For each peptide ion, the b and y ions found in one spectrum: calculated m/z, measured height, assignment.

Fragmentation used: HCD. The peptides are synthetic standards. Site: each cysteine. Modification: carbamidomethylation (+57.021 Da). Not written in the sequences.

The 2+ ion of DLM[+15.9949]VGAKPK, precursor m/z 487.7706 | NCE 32
147.1128|1877 y1+
229.1183|3423 b2+
244.1656|4646 y2+
372.2605|874 y3+
373.7151|6011 y7++
376.1537|6045 b3+
430.2571|2061 y8++
443.2976|612 y4+
475.2221|361 b4+
500.3191|10000 y5+
532.2436|446 b5+
599.3875|8433 y6+
603.2807|528 b6+
746.4229|4084 y7+

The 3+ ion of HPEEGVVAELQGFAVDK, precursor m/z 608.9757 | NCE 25
147.1128|587 y1+
235.1190|465 b2+
262.1397|2019 y2+
325.1506|330 b6++
361.2082|825 y3+
364.1616|64 b3+
374.6848|1704 b7++
382.7005|831 y7++
410.2034|3535 b8++
432.2453|1322 y4+
439.2425|1577 y8++
474.7247|3311 b9++
493.2041|126 b4+
503.7638|245 y9++
531.2667|1272 b10++
539.2824|505 y10++
550.2256|536 b5+
579.3137|1255 y5+
588.8166|256 y11++
595.2960|180 b11++
623.8068|1550 b12++
636.3351|10000 y6+
649.2940|5718 b6+
697.3409|551 b13++
732.8595|435 b14++
748.3624|6934 b7+
764.3937|7295 y7+
819.3995|3523 b8+
844.4305|109 y16++
877.4778|3220 y8+
948.4421|7656 b9+
1006.5204|1675 y9+
1061.5262|1080 b10+
1077.5575|1472 y10+
1176.6259|101 y11+
1189.5848|82 b11+
1246.6062|128 b12+
1464.7118|35 b14+

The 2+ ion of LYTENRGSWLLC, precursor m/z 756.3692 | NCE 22
179.0485|9658 y1+
277.1547|1506 b2+
292.1326|10000 y2+
378.2024|465 b3+
405.2166|2413 y3+
507.2449|208 b4+
554.2645|1429 b9++
567.7717|40 y9++
591.2960|1190 y4+
610.8066|5400 b10++
618.2955|1063 y10++
621.2878|43 b5+
667.3486|3647 b11++
678.3279|59 y5+
699.8271|348 y11++
735.3494|309 y6+
777.3890|767 b6+
834.4105|254 b7+
891.4506|230 y7+
921.4424|1501 b8+
1005.4935|572 y8+
1107.5217|2869 b9+
1134.5360|439 y9+
1220.6058|7397 b10+
1235.5837|2114 y10+
1333.6899|5317 b11+
1398.6471|40 y11+

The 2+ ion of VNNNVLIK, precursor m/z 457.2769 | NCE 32
147.1128|8208 y1+
214.1186|4775 b2+
260.1969|5005 y2+
328.1616|6382 b3+
373.2809|5850 y3+
407.7427|222 y7++
442.2045|4827 b4+
472.3493|2321 y4+
541.2729|572 b5+
654.3569|264 b6+
700.4352|7148 y6+
767.4410|187 b7+
814.4781|10000 y7+

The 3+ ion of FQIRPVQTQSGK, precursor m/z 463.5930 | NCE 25
147.1128|125 y1+
204.1343|135 y2+
260.6399|41 y5++
273.1634|124 b4++
276.1343|1559 b2+
291.1663|253 y3+
321.6897|117 b5++
371.2239|59 b6++
389.2183|62 b3+
419.2249|107 y4+
422.7298|93 y8++
435.2532|158 b7++
485.7771|53 b8++
500.7803|1209 y9++
520.2725|589 y5+
545.3195|106 b4+
549.8063|44 b9++
557.3224|10000 y10++
593.3224|30 b10++
621.3517|3330 y11++
642.3722|20 b5+
648.3311|244 y6+
741.4406|164 b6+
747.3995|40 y7+
844.4523|287 y8+
869.4992|75 b7+
970.5469|24 b8+

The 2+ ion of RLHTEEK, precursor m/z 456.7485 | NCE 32
147.1128|7622 y1+
254.6532|779 b4++
276.1554|4934 y2+
319.1745|3469 b5++
383.6957|2620 b6++
407.2514|3564 b3+
506.2457|1761 y4+
508.2990|1523 b4+
637.3416|10000 b5+
766.3842|6094 b6+

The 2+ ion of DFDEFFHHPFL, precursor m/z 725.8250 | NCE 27
132.1019|348 y1+
263.1026|4282 b2+
279.1703|2020 y2+
376.2231|10000 y3+
378.1296|5454 b3+
399.2083|115 y6++
472.7425|699 y7++
507.1722|4294 b4+
513.2820|3079 y4+
537.2638|2615 y8++
538.2170|1198 b8++
586.7434|974 b9++
594.7773|5464 y9++
650.3409|3694 y5+
654.2406|1855 b5+
660.2776|7798 b10++
668.3115|4551 y10++
797.4093|4236 y6+
801.3090|819 b6+
938.3679|2664 b7+
944.4777|3862 y7+
1073.5204|1694 y8+
1075.4269|6030 b8+
1172.4796|161 b9+
1188.5472|2964 y9+

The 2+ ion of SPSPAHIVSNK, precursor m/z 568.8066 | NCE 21
147.1128|657 y1+
185.0921|2047 b2+
261.1557|419 y2+
272.1241|1915 b3+
348.1878|1212 y3+
433.2481|2023 y8++
440.2140|320 b5+
447.2562|726 y4+
476.7642|10000 y9++
525.2905|1707 y10++
690.3569|840 b7+
697.3992|580 y6+
768.4363|279 y7+
789.4254|1636 b8+
865.4890|3542 y8+
952.5211|1805 y9+
990.5003|665 b10+

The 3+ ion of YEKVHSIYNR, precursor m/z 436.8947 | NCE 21
175.1190|159 y1+
283.1583|133 y4++
289.1619|457 y2+
293.1132|2220 b2+
326.6743|929 y5++
329.1714|2527 b5++
372.6874|1931 b6++
395.2037|1372 y6++
429.2294|1440 b7++
444.7379|1442 y7++
452.2252|5054 y3+
508.7854|10000 y8++
510.7611|110 b8++
565.3093|2213 y4+
573.3067|6631 y9++
652.3413|3381 y5+
657.3355|1389 b5+
744.3675|246 b6+
789.4002|373 y6+
888.4686|144 y7+